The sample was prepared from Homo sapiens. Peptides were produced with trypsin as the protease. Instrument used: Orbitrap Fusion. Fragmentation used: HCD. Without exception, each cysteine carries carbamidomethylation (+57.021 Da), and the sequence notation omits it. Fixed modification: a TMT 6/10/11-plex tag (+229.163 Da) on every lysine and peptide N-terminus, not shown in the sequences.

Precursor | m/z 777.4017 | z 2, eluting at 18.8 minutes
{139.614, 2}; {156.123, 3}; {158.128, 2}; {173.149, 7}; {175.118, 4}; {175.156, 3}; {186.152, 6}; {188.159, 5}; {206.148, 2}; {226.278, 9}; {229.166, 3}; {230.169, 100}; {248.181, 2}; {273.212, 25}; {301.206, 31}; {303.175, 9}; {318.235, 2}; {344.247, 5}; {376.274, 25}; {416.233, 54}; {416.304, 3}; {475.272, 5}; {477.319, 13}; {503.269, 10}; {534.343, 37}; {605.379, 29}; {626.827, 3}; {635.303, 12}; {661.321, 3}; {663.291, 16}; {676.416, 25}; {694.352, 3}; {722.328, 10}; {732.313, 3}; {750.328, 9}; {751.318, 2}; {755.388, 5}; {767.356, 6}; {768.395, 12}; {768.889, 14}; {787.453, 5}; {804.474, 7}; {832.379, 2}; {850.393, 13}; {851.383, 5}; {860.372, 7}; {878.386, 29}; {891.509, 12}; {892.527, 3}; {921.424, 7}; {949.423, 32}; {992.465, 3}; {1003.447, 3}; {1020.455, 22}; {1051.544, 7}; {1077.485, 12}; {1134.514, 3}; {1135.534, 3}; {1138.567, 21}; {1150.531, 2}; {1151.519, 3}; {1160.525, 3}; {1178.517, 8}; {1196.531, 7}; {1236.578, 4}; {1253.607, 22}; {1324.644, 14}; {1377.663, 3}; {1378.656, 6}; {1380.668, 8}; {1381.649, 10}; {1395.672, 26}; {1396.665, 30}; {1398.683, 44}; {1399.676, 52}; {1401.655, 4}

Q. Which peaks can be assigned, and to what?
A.
mz,ion
376.27,y1
477.32,y2
534.34,y3
605.38,y4
676.42,y5
804.47,y6
891.51,y7
1051.54,y8
1138.57,y9
1253.61,y10
301.21,b1
416.23,b2
503.27,b3
663.29,b4
750.33,b5
878.39,b6
949.42,b7
1020.46,b8
1077.49,b9
1178.52,b10
787.45,y6-NH3
1236.58,y10-NH3
732.31,b5-H2O
860.37,b6-H2O
1003.45,b8-NH3
1160.53,b10-H2O
273.21,a1
475.27,a3
635.30,a4
722.33,a5
850.39,a6
921.42,a7
992.47,a8
1150.53,a10
768.40,prec-H2O(2+)
768.89,prec-NH3(2+)
230.17,intact tag

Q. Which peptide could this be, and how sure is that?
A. ADSCSQAAGTK (confident, 99%)

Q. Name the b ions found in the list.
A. b1, b2, b3, b4, b5, b6, b7, b8, b9 and b10.

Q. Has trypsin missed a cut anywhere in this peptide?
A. Zero missed sites.

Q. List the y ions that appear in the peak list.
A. y1, y2, y3, y4, y5, y6, y7, y8, y9 and y10.